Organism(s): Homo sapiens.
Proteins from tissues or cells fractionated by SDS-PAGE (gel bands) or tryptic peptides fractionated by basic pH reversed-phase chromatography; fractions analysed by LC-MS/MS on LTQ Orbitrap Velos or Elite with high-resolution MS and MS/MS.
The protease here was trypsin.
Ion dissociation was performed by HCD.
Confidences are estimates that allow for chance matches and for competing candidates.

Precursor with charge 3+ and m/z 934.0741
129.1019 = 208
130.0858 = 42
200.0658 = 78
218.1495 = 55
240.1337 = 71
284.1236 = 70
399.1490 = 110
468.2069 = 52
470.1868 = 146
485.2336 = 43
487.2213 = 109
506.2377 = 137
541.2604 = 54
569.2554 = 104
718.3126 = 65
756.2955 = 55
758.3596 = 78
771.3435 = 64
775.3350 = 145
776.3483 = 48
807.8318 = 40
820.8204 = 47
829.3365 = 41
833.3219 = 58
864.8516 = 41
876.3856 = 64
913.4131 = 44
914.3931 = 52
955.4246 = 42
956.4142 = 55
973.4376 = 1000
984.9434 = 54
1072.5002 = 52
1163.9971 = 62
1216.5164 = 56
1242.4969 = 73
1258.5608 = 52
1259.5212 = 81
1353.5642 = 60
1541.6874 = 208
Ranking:
#1 [Carbamyl]-SSEKNEDFAAHPGEDAVPTGPDC[Carbamidomethyl]QAK 90%
Mods: carbamylation on the N-terminus and carbamidomethylation on C23
Error: -1.3 ppm
Backbone bonds with an ion: 10 of 25
Protein match: A-kinase anchor protein 12 (AKAP12, Q02952)
Protein positions: 1457-1482
Marked peaks: [(218.1495, "y_2"), (506.2377, "y_4"), (775.3350, "y_7"), (876.3856, "y_8"), (973.4376, "y_9"), (487.2213, "y_9²⁺"), (1072.5002, "y_10"), (1258.5608, "y_12"), (1541.6874, "y_15"), (771.3435, "y_15²⁺"), (833.3219, "b_7"), (1259.5212, "b_11"), (829.3365, "b_15²⁺"), (864.8516, "b_16²⁺"), (914.3931, "b_17²⁺"), (129.1019, "y_1-H2O"), (130.0858, "y_1-NH3"), (955.4246, "y_9-H2O"), (956.4142, "y_9-NH3"), (200.0658, "b_2-H2O"), (1242.4969, "b_11-NH3"), (820.8204, "b_15-NH3²⁺"), (284.1236, "int(PGE)"), (399.1490, "int(PGED)"), (468.2069, "int(PTGPD)"), (470.1868, "int(PGEDA)"), (569.2554, "int(PGEDAV)")]